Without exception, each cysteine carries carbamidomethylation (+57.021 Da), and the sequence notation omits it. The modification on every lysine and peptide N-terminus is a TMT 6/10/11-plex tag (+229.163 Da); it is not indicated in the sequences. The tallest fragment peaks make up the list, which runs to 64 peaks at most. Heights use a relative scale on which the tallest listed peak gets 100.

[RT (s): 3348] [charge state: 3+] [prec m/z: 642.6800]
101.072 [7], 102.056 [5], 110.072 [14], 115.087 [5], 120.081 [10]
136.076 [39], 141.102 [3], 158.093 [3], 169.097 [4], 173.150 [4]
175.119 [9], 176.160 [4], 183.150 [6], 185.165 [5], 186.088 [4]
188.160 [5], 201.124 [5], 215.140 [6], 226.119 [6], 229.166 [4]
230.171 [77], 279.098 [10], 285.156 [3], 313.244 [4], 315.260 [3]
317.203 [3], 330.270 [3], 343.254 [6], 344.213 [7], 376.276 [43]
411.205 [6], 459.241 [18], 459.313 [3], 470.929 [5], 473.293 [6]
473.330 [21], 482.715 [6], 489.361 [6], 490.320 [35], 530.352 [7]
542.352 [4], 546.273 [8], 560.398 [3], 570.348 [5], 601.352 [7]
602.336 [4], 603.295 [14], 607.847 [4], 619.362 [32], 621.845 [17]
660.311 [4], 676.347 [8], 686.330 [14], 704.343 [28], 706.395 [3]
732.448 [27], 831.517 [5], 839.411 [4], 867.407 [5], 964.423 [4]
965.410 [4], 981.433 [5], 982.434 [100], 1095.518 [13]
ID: NDSGTYDLVLENK - 99%
Mods: only the fixed ones
Precursor error: +1.8 ppm
Matched intensity: 70%
Backbone bonds with an ion: 12 of 12
Protein match: Titin (Ttn, A2ASS6)
Species: Mus musculus
Fragment ions:
982.434  b7
230.171  cleaved tag
376.276  y1
136.076  imm Y
490.320  y2
619.362  y3
704.343  b5
732.448  y4
459.241  b2
603.295  b4
686.330  b5-18
1095.518  b8
279.098  YD internal
676.347  a5
546.273  b3
344.213  b1
601.352  y3-18
473.293  y2-17
102.056  imm E
867.407  b6
831.517  y5
602.336  y3-17
839.411  a6
964.423  b7-18
965.410  b7-17

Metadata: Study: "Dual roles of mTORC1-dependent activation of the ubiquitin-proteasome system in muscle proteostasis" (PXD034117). Derived from Mus musculus. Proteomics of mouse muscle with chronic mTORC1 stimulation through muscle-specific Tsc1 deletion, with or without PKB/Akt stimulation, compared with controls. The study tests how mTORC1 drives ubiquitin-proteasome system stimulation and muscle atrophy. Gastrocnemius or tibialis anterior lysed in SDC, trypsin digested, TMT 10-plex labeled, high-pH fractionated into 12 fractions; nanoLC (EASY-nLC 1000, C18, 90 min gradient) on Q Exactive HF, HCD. Recorded for this sample: material: skeletal muscle. Protein cleavage by trypsin. The spectra were recorded on Q Exactive HF.